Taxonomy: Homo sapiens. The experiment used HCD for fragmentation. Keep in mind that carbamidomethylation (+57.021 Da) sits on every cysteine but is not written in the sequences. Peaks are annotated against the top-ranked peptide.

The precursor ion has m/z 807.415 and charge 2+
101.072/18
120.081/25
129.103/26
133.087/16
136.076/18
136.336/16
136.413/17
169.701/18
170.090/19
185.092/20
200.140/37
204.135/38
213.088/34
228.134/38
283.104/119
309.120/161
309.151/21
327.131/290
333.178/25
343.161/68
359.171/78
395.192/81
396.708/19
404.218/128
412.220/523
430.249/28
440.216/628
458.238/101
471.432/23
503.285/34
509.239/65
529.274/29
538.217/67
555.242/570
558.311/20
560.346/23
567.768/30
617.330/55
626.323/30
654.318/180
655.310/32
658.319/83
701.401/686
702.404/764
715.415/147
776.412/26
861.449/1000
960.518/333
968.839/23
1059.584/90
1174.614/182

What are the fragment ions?
| m/z | ion |
|---|---|
| 101.072 | immonium Q |
| 120.081 | immonium F |
| 129.103 | y1-H2O |
| 185.092 | a2 |
| 200.140 | internal NI-CO |
| 204.135 | y2 |
| 213.088 | b2 |
| 228.134 | internal NI |
| 309.120 | b3-H2O |
| 327.131 | b3 |
| 333.178 | y3 |
| 343.161 | internal NID |
| 359.171 | internal PFN |
| 404.218 | y4 |
| 412.220 | a4 |
| 440.216 | b4 |
| 458.238 | internal VPFN |
| 503.285 | y5 |
| 538.217 | b5-NH3 |
| 555.242 | b5 |
| 617.330 | y6 |
| 654.318 | b6 |
| 658.319 | internal PFNVAE |
| 861.449 | y8 |
| 960.518 | y9 |
| 1059.584 | y10 |
| 1174.614 | y11 |

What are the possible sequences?
[Gln->pyro-Glu]-QTNIDVVPFNVAEGK
Reliability: secure
Other contenders: none found

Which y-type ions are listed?
y2, y3, y4, y5, y6, y8, y9, y10 and y11.

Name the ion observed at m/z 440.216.
m/z 440.216 = b4; the first 4 residues (QTNI), charge 1+.

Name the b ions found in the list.
b2, b3, b4, b5 and b6.